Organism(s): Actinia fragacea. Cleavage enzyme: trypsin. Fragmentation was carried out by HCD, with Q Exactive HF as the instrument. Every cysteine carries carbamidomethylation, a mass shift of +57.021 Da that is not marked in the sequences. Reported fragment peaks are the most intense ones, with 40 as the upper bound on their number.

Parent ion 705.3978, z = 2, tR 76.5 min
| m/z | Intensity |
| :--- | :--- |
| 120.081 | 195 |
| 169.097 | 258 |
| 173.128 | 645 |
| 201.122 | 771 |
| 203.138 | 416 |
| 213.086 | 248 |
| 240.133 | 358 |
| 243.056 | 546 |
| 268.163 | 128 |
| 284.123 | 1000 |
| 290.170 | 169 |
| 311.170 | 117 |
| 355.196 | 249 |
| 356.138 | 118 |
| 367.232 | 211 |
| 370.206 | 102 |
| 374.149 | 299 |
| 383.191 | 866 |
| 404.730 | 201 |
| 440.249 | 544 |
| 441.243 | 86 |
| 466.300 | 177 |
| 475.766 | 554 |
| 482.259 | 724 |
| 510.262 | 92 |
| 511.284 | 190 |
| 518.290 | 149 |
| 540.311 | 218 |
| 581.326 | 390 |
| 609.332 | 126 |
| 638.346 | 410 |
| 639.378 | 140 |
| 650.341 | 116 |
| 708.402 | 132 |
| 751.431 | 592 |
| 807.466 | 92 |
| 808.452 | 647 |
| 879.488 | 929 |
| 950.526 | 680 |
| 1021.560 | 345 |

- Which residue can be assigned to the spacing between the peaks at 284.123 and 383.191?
  Observed 99.068, residue mass 99.068, matched to valine (V).

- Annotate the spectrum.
  203.14 is y(2) +LA, 290.17 is y(3) +S, 213.09 is b(2) +DP, 284.12 is b(3) +A, 383.19 is b(4) +V, 482.26 is b(5) +V, 581.33 is b(6) +V, 638.35 is b(7) +G, 751.43 is b(8) +L, 808.45 is b(9) +G, 879.49 is b(10) +A, 950.53 is b(11) +A, 1021.56 is b(12) +A, 355.20 is a(4), 169.10 is int PA, 173.13 is int SL-28, 201.12 is int SL, 268.16 is int PAV, 367.23 is int PAVV, 466.30 is int PAVVV

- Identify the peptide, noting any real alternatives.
  DPAVVVGLGAAAVSLA
Reliability: almost certain

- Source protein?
  Long-chain-fatty-acid--CoA ligase (LOC116286490, A0A6P8H8X4, Actinia tenebrosa), residues 15 to 30.